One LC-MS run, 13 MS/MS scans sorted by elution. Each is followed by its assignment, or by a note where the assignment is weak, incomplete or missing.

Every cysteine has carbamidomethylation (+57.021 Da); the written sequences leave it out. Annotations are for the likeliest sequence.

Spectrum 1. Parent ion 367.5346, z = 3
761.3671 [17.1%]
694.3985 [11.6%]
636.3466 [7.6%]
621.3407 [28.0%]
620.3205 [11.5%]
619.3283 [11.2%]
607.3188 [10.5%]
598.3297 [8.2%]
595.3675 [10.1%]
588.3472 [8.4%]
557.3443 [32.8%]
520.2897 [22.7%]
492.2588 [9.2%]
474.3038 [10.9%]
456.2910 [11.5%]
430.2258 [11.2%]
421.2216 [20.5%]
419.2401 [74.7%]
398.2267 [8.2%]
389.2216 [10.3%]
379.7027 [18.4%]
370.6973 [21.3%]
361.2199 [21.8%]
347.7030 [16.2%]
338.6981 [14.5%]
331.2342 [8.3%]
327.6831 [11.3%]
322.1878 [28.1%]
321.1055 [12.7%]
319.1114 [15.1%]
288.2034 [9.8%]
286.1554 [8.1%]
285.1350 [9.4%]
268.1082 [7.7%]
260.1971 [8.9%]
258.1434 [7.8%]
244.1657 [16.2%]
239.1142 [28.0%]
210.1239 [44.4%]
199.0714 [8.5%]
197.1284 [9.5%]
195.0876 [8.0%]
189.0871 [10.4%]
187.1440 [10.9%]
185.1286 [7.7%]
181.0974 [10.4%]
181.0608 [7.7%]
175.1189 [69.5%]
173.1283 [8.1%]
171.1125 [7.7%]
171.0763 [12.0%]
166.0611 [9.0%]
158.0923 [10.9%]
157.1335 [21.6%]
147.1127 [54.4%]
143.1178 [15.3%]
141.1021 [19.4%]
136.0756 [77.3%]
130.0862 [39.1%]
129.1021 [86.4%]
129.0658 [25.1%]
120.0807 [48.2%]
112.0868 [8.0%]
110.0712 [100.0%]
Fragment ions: 110.0712: imm H; 112.0868: imm R-NH3; 129.0658: b2; 158.0923: y1-NH3; 175.1189: y1; 347.7030: y6-CH4SO++; 370.6973: y6-H2O++; 379.7027: y6++; 398.2267: y7-CH4SO++; 421.2216: y3; 430.2258: y7++; 456.2910: y4-CH4SO; 520.2897: y4; 557.3443: y5-CH4SO; 621.3407: y5; 694.3985: y6-CH4SO
Best candidate: GALTHTVVM[+15.9949]R
Confidence: 99%
Modified residues: oxidation on M9
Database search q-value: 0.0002

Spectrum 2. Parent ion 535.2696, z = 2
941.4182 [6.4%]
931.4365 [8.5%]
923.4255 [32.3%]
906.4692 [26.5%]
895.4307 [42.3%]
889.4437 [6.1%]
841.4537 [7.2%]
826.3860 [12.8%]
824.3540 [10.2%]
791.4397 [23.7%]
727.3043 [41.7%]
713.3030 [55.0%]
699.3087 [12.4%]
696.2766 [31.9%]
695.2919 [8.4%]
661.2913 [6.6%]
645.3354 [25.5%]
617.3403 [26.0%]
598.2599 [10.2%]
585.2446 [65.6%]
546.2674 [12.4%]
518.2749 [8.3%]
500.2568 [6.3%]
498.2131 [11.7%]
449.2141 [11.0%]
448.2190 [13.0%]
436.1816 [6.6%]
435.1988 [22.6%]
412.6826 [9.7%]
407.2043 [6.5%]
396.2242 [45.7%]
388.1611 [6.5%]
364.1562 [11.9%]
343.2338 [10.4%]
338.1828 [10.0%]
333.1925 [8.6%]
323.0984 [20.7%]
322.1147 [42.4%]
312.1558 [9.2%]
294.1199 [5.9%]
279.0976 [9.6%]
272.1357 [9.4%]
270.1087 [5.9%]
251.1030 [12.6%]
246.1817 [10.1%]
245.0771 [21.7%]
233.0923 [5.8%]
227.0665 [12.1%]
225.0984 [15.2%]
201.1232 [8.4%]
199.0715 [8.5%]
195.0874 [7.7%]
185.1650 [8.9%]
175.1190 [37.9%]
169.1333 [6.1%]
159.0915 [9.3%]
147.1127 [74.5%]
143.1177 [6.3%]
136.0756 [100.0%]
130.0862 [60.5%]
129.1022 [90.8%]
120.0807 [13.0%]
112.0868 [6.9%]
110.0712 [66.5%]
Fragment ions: 112.0868: imm R-NH3; 129.1022: y1-H2O; 130.0862: y1-NH3; 136.0756: imm Y; 147.1127: y1; 246.1817: y2; 251.1030: a2; 279.0976: b2; 343.2338: y3; 364.1562: b5++; 396.2242: y6++; 412.6826: b6++; 435.1988: DYR internal; 449.2141: YRE internal; 546.2674: YREP internal; 598.2599: b4; 699.3087: a5; 727.3043: b5; 791.4397: y6; 824.3540: b6; 889.4437: y7-NH3; 895.4307: a7; 906.4692: y7; 923.4255: b7
Best candidate: YDYREPVK
Confidence: 99%
Modified residues: none
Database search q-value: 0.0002

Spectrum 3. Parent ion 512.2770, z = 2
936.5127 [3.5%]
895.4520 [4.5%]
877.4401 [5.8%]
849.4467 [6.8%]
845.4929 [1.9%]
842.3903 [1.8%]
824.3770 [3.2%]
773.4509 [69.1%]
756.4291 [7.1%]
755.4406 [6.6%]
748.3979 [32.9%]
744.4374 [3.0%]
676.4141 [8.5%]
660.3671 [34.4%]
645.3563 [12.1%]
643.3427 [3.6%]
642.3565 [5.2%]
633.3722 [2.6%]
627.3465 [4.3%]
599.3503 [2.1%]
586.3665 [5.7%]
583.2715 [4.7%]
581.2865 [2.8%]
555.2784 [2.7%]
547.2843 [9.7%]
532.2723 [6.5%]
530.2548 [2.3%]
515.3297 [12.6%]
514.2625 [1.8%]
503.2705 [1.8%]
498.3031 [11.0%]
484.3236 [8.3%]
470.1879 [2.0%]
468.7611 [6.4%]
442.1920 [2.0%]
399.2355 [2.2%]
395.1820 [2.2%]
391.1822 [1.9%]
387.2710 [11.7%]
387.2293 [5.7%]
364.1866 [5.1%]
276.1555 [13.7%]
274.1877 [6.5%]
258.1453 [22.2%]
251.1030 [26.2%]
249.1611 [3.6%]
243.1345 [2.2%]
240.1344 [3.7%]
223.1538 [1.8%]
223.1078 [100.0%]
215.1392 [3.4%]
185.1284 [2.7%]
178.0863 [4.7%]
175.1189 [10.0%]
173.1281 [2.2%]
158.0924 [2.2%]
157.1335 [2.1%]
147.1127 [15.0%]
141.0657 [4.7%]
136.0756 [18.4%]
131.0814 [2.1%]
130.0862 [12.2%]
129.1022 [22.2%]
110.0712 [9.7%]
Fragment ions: 129.1022: y1-H2O; 130.0862: y1-NH3; 136.0756: imm Y; 147.1127: y1; 223.1078: a2; 251.1030: b2; 258.1453: y2-H2O; 276.1555: y2; 364.1866: b3; 387.2293: y6++; 391.1822: y3; 468.7611: y7++; 498.3031: LIRD internal; 503.2705: precursor-H2O++; 514.2625: IRDE internal; 530.2548: y4-NH3; 547.2843: y4; 633.3722: b5; 642.3565: y5-H2O; 643.3427: y5-NH3; 660.3671: y5; 748.3979: b6; 755.4406: y6-H2O; 756.4291: y6-NH3; 773.4509: y6; 849.4467: a7; 877.4401: b7; 936.5127: y7
Best candidate: SYLIRDEK
Confidence: 99%
Modified residues: none
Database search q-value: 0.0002

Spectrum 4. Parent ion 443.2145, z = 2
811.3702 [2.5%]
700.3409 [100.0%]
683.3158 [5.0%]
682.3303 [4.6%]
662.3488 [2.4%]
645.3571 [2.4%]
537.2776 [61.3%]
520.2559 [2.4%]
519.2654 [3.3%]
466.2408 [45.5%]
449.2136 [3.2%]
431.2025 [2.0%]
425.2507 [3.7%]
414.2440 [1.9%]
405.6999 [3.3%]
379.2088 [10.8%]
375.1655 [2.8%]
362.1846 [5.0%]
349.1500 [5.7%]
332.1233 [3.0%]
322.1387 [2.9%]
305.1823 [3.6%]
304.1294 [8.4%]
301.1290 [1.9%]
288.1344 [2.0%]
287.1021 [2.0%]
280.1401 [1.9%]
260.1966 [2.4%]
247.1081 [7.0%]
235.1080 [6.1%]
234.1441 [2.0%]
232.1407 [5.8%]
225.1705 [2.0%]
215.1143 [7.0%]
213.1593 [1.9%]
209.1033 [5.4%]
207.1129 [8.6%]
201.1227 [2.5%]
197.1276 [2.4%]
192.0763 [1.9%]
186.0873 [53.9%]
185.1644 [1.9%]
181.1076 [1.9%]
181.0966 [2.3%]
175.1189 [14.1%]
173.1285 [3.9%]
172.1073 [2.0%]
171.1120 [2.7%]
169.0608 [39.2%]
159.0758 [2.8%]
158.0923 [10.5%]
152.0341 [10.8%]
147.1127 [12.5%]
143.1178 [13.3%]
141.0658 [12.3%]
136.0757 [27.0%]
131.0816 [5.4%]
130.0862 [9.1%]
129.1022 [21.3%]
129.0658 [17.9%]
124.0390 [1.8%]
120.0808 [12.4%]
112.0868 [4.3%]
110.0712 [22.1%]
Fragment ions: 112.0868: imm R-NH3; 120.0808: imm F; 131.0816: AS-CO internal; 136.0757: imm Y; 141.0658: AS-H2O internal; 158.0923: a2; 159.0758: AS internal; 169.0608: b2-NH3; 175.1189: y1; 186.0873: b2; 207.1129: YA-CO internal; 215.1143: y2-NH3; 232.1407: y2; 235.1080: YA internal; 304.1294: YAS-H2O internal; 322.1387: YAS internal; 332.1233: b3-NH3; 349.1500: b3; 362.1846: y3-NH3; 379.2088: y3; 405.6999: y7-H2O++; 449.2136: y4-NH3; 466.2408: y4; 519.2654: y5-H2O; 520.2559: y5-NH3; 537.2776: y5; 682.3303: y6-H2O; 683.3158: y6-NH3; 700.3409: y6; 811.3702: y7-NH3
Best candidate: GQYASFGR
Confidence: 99%
Modified residues: none
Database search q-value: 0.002

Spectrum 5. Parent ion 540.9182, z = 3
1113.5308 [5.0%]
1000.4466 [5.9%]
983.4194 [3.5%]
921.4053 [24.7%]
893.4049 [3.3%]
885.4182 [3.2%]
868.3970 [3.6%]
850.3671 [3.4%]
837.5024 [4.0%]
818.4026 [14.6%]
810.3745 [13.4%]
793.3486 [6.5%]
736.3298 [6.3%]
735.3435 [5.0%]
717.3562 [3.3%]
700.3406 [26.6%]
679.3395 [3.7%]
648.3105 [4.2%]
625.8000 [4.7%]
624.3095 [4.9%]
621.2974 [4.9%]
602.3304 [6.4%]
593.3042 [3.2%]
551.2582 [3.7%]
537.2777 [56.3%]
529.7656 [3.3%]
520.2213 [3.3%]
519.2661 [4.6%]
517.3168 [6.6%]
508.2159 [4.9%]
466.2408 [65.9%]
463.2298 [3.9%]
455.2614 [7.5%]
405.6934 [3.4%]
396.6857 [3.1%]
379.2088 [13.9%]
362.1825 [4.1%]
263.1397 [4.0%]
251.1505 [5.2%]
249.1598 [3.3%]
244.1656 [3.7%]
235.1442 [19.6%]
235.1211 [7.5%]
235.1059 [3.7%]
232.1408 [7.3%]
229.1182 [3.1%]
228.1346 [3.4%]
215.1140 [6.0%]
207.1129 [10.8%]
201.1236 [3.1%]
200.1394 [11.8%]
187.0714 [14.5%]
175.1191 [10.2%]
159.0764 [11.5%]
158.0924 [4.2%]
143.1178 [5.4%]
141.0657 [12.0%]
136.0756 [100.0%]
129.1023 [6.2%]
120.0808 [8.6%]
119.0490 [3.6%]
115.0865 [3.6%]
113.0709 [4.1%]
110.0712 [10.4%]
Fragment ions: 110.0712: imm H; 120.0808: imm F; 136.0756: imm Y; 158.0924: y1-NH3; 159.0764: a2; 175.1191: y1; 187.0714: b2; 201.1236: LD-CO internal; 207.1129: YA-CO internal; 215.1140: y2-NH3; 229.1182: LD internal; 232.1408: y2; 235.1059: YA internal; 235.1211: PH internal; 251.1505: HL internal; 362.1825: y3-NH3; 379.2088: y3; 463.2298: PHLD internal; 466.2408: y4; 508.2159: b5; 519.2661: y5-H2O; 537.2777: y5; 593.3042: a6; 621.2974: b6; 625.8000: y11++; 648.3105: PHLDGQ internal; 700.3406: y6; 736.3298: b7; 793.3486: b8; 868.3970: y8-NH3; 885.4182: y8; 893.4049: a9; 921.4053: b9; 983.4194: y9-NH3; 1000.4466: y9; 1113.5308: y10
Best candidate: ADSPHLDGQYASFGR
Confidence: 99%
Modified residues: none
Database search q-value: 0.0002

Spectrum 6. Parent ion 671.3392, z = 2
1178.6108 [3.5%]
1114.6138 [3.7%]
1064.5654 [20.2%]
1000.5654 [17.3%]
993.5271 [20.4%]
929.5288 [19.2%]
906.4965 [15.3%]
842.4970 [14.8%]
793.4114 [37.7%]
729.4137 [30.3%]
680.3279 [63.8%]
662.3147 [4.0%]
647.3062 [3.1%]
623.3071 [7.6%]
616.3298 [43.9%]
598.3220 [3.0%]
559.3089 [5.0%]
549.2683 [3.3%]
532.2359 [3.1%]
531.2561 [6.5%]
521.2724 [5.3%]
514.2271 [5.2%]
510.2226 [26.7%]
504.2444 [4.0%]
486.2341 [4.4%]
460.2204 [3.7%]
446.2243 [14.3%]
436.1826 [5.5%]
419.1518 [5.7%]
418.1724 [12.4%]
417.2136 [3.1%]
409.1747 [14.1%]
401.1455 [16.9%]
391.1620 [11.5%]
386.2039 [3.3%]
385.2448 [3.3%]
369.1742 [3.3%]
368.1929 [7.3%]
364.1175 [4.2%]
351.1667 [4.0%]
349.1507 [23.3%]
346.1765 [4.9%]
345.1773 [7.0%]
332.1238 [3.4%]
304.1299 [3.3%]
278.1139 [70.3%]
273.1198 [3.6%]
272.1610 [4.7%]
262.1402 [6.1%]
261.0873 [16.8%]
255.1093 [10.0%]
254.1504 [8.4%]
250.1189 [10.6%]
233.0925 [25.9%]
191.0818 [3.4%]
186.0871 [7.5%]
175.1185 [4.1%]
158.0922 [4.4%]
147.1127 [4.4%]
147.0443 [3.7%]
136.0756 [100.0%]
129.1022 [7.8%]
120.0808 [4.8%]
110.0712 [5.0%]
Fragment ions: 129.1022: y1-H2O; 136.0756: imm Y; 147.1127: y1; 158.0922: NA-CO internal; 186.0871: NA internal; 250.1189: a2; 254.1504: ASL-H2O internal; 255.1093: NAS-H2O internal; 261.0873: b2-NH3; 262.1402: y2; 272.1610: ASL internal; 273.1198: NAS internal; 278.1139: b2; 332.1238: b3-NH3; 345.1773: y3-CH4SO; 349.1507: b3; 364.1175: TM[+15.9949]D internal; 385.2448: ASLI internal; 386.2039: NASL internal; 391.1620: y3-H2O; 409.1747: y3; 418.1724: b4-H2O; 419.1518: b4-NH3; 436.1826: b4; 446.2243: y4-CH4SO; 510.2226: y4; 521.2724: a5; 531.2561: b5-H2O; 532.2359: b5-NH3; 549.2683: b5; 559.3089: y5-CH4SO; 616.3298: y6-CH4SO; 623.3071: y5; 662.3147: y6-H2O; 680.3279: y6; 729.4137: y7-CH4SO; 793.4114: y7; 842.4970: y8-CH4SO; 906.4965: y8; 929.5288: y9-CH4SO; 993.5271: y9; 1000.5654: y10-CH4SO; 1064.5654: y10; 1114.6138: y11-CH4SO; 1178.6108: y11
Best candidate: YNASLIGLTM[+15.9949]DK
Confidence: 99%
Modified residues: oxidation on M10
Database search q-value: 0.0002

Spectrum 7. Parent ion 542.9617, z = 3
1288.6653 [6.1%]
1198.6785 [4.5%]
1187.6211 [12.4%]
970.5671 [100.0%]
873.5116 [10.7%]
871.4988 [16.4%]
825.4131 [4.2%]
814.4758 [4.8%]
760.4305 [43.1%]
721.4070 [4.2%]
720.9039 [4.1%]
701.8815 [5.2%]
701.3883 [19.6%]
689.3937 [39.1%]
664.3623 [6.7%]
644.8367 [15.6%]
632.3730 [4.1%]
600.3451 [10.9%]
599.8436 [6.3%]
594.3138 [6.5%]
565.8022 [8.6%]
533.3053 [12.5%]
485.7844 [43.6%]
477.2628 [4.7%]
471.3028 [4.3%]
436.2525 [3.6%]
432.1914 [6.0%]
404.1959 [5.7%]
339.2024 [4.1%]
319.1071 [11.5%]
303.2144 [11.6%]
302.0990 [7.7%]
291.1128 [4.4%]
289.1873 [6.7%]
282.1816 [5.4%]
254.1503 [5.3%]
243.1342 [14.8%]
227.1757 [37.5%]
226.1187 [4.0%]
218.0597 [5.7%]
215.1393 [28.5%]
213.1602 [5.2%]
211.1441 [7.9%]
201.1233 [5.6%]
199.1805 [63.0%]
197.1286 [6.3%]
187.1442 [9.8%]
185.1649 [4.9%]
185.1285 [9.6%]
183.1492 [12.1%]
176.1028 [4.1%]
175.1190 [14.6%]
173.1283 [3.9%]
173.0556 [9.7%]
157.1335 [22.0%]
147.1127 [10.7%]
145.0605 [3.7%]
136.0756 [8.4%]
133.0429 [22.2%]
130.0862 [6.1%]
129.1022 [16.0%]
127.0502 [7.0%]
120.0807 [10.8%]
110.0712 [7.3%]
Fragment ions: 129.1022: y1-H2O; 130.0862: y1-NH3; 145.0605: a2; 147.1127: y1; 173.0556: b2; 302.0990: b3; 303.2144: y2; 436.2525: y8++; 471.3028: y4; 485.7844: y9++; 600.3451: y5; 701.3883: y6; 814.4758: y7; 871.4988: y8; 970.5671: y9
Best candidate: GDEIEIVGLTEAPRK
Confidence: 99%
Modified residues: none
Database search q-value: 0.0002

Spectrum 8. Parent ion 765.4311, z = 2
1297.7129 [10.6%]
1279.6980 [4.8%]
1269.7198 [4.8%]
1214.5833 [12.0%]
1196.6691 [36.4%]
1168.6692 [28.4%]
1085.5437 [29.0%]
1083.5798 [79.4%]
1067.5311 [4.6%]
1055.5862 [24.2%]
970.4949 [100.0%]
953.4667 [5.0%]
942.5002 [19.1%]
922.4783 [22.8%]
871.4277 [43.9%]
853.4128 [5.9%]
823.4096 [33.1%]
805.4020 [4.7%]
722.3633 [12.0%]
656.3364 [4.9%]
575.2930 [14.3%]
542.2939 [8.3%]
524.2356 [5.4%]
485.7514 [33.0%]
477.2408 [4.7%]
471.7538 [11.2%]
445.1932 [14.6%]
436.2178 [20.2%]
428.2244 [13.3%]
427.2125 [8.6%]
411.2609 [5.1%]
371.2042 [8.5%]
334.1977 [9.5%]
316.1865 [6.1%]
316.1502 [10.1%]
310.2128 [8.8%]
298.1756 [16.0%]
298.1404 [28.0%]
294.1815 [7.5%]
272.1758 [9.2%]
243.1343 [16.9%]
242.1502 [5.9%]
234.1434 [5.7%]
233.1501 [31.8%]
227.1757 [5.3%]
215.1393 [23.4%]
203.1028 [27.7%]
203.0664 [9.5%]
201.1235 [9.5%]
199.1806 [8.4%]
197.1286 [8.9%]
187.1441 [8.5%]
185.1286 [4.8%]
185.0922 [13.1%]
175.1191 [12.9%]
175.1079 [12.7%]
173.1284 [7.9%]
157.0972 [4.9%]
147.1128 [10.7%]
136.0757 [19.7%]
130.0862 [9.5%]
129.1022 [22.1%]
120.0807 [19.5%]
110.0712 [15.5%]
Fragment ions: 175.1079: TT-CO internal; 185.0922: TT-H2O internal; 185.1286: AL internal; 199.1806: II-CO internal; 203.1028: TT internal; 215.1393: y2-H2O; 227.1757: II internal; 233.1501: y2; 316.1865: y3-H2O; 334.1977: y3; 427.2125: b8-H2O++; 436.2178: b8++; 477.2408: b9-NH3++; 485.7514: b9++; 542.2939: b10++; 656.3364: b6; 853.4128: b8-H2O; 871.4277: b8; 942.5002: a9; 953.4667: b9-NH3; 970.4949: b9; 1055.5862: a10; 1083.5798: b10; 1168.6692: a11; 1196.6691: b11; 1269.7198: a12; 1279.6980: b12-H2O; 1297.7129: b12
Best candidate: EALRGESQVIITTL
Confidence: 90%
Modified residues: none
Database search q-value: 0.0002

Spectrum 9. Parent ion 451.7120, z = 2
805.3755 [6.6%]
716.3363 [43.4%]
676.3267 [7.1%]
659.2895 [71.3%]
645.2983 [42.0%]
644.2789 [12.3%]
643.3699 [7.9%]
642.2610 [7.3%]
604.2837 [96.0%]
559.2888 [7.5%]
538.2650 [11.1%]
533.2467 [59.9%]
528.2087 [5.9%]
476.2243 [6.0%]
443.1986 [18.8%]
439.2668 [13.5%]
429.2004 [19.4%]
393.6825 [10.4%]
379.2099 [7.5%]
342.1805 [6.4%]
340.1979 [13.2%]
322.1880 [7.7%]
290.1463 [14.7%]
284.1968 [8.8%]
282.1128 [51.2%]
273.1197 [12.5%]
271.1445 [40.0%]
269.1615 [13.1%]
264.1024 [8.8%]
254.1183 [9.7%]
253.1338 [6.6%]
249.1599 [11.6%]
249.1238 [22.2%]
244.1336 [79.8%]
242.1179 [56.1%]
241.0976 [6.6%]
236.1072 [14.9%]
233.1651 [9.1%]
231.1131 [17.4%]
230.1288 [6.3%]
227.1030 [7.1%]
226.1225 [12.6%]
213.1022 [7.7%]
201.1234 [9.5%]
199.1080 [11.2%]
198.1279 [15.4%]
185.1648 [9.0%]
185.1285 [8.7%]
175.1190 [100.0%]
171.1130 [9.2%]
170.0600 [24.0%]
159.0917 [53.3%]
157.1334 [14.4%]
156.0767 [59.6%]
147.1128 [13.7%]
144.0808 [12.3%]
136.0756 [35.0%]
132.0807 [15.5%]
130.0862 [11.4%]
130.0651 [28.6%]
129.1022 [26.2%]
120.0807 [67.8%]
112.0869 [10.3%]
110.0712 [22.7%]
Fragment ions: 129.1022: y1-H2O; 130.0862: y1-NH3; 147.1128: y1; 159.0917: imm W; 199.1080: a2; 227.1030: b2; 443.1986: precursor-NH3++; 528.2087: b4; 676.3267: y5; 805.3755: y6
Best candidate: PEWDVEK
Confidence: 45%

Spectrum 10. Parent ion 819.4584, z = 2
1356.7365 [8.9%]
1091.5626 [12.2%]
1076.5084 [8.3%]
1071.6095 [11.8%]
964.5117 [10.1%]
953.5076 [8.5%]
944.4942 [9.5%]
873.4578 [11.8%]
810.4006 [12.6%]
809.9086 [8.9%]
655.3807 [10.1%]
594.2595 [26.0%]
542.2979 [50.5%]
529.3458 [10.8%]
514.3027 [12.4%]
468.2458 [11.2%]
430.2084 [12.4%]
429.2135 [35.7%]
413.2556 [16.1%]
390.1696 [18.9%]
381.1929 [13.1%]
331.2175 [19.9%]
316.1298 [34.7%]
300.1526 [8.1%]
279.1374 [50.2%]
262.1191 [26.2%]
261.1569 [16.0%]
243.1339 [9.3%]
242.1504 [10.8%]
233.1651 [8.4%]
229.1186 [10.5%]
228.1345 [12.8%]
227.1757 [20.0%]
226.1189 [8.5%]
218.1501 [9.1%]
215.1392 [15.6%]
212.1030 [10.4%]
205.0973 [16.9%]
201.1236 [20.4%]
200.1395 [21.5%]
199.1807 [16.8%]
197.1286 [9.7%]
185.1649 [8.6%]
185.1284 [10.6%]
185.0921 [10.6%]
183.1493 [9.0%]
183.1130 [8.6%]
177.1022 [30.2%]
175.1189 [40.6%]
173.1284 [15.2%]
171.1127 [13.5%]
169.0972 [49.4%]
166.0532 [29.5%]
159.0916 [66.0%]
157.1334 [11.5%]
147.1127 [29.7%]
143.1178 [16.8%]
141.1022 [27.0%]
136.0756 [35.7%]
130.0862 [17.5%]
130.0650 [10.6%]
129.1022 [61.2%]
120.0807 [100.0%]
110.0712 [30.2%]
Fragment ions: 129.1022: y1-H2O; 130.0862: y1-NH3; 141.1022: a2; 147.1127: y1; 169.0972: b2; 200.1395: y2-H2O; 201.1236: y2-NH3; 218.1501: y2; 468.2458: b5; 1071.6095: y11; 1356.7365: y14
Best candidate: PALGEVDEGIAAAILAK
Confidence: 80%

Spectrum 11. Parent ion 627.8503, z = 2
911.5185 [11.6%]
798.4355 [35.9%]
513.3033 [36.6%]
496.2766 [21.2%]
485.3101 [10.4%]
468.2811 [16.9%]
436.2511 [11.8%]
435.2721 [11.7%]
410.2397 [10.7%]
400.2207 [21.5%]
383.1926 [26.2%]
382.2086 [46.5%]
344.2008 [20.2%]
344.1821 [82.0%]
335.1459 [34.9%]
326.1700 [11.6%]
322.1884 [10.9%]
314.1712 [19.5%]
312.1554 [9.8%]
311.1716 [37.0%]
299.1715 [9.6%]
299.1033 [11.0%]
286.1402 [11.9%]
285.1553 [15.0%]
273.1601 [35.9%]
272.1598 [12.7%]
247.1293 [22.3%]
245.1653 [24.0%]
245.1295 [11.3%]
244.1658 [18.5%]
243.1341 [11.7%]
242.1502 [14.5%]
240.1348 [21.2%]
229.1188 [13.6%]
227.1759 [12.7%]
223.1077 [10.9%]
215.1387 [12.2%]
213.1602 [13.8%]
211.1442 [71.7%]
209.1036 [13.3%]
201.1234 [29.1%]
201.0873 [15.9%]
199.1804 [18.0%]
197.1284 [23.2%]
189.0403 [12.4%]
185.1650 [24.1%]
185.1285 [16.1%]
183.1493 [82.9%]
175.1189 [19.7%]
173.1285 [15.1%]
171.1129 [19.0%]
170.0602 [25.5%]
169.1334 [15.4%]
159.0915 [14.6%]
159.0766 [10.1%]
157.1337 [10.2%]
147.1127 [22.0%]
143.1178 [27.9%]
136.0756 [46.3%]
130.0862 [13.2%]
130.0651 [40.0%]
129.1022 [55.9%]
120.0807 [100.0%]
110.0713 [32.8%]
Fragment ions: 159.0766: b2; 229.1188: y2-H2O; 244.1658: a3; 247.1293: y2; 272.1598: b3; 286.1402: IGD internal; 299.1715: GLQ internal; 326.1700: y3-H2O; 344.1821: y3; 382.2086: b4-H2O; 383.1926: b4-NH3; 400.2207: b4; 485.3101: a5; 496.2766: b5-NH3; 513.3033: b5; 798.4355: b8; 911.5185: b9
Best candidate: TGLQLIGDIPLD
Confidence: 99%
Modified residues: none
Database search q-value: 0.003

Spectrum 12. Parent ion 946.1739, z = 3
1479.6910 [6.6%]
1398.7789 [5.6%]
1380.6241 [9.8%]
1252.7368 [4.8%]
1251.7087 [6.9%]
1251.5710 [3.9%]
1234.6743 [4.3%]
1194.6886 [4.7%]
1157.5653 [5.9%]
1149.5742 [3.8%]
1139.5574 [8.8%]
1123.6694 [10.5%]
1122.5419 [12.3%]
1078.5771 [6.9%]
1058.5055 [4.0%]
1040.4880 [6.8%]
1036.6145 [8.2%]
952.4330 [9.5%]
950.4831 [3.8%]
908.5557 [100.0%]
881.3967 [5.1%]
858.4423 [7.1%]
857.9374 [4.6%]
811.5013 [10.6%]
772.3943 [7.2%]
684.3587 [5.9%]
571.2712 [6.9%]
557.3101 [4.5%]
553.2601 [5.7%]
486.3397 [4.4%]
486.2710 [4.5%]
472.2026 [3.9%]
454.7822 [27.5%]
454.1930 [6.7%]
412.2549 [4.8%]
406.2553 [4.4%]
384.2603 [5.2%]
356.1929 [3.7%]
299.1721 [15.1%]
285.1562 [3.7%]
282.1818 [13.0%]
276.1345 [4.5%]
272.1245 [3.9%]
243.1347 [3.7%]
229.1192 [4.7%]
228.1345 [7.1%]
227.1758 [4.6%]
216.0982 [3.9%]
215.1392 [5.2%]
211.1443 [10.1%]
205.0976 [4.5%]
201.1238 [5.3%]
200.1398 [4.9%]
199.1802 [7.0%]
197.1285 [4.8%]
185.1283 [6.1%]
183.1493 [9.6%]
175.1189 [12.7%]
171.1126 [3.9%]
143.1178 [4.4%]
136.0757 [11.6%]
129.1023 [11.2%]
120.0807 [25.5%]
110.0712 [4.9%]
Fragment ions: 120.0807: imm F; 175.1189: y1; 183.1493: PL-CO internal; 185.1283: LA internal; 197.1285: VP internal; 201.1238: ID-CO internal; 205.0976: FG internal; 211.1443: PL internal; 215.1392: EL-CO internal; 216.0982: SQ internal; 228.1345: AGV internal; 229.1192: ID internal; 243.1347: EL internal; 272.1245: GVD internal; 276.1345: AFG internal; 282.1818: PLA internal; 406.2553: y7++; 454.1930: b5-H2O; 454.7822: y8++; 472.2026: b5; 486.2710: PLAFG internal; 486.3397: y4; 553.2601: b6-H2O; 557.3101: PLAFGA internal; 571.2712: b6; 684.3587: b7; 811.5013: y7; 908.5557: y8; 1036.6145: y9; 1040.4880: b11-H2O; 1058.5055: b11; 1139.5574: b12-H2O; 1157.5653: b12; 1194.6886: y11; 1234.6743: y12-NH3; 1251.7087: y12; 1398.7789: y13
Best candidate: EAGVDVIDTASVPLAFGASQPPVELVVR
Confidence: 99%
Modified residues: none
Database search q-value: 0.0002

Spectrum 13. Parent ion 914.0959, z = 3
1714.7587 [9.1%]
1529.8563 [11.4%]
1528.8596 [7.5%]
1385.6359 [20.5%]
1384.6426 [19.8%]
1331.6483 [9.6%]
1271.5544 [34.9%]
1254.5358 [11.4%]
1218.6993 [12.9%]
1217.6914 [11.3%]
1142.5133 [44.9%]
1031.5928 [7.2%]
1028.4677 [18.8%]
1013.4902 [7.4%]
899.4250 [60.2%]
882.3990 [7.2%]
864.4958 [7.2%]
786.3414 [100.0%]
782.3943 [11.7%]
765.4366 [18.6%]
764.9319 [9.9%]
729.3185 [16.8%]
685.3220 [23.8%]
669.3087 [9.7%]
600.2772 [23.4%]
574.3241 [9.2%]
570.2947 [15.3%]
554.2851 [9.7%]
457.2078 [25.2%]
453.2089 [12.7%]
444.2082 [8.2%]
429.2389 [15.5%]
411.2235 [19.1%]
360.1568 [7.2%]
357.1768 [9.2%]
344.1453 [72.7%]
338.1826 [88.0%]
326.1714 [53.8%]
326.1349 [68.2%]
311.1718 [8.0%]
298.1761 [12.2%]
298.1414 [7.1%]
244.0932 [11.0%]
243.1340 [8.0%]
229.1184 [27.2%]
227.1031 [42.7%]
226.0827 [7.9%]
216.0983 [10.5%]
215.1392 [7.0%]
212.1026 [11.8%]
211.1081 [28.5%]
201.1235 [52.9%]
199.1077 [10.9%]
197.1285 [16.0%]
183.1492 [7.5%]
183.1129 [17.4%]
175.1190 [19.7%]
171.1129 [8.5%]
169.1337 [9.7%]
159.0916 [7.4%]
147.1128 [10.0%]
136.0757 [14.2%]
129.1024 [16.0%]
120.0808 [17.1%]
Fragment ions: 120.0808: imm F; 136.0757: imm Y; 171.1129: LG internal; 175.1190: y1; 199.1077: PE-CO internal; 201.1235: a2; 211.1081: b2-H2O; 215.1392: LE-CO internal; 216.0983: SQ internal; 226.0827: EN-H2O internal; 227.1031: PE internal; 229.1184: b2; 243.1340: LE internal; 244.0932: EN internal; 326.1349: b3-H2O; 326.1714: DIP internal; 338.1826: y2; 344.1453: b3; 357.1768: LEN internal; 360.1568: EVM internal; 444.2082: IDSQ internal; 453.2089: y3; 554.2851: b5; 570.2947: PEVMI internal; 600.2772: y4; 685.3220: PEVMID internal; 729.3185: y5; 782.3943: b7; 786.3414: y6; 882.3990: y7-NH3; 899.4250: y7; 1028.4677: y8; 1142.5133: y9; 1254.5358: y10-NH3; 1271.5544: y10; 1384.6426: y11; 1385.6359: y11 isotope; 1714.7587: y14
Best candidate: EVDIPEVMIDSQLENELGEFDYR
Confidence: 99%
Modified residues: none
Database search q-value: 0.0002

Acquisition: The digest was prepared with trypsin. Mass spectrometer: Orbitrap Exploris 480. Fragmentation method: HCD.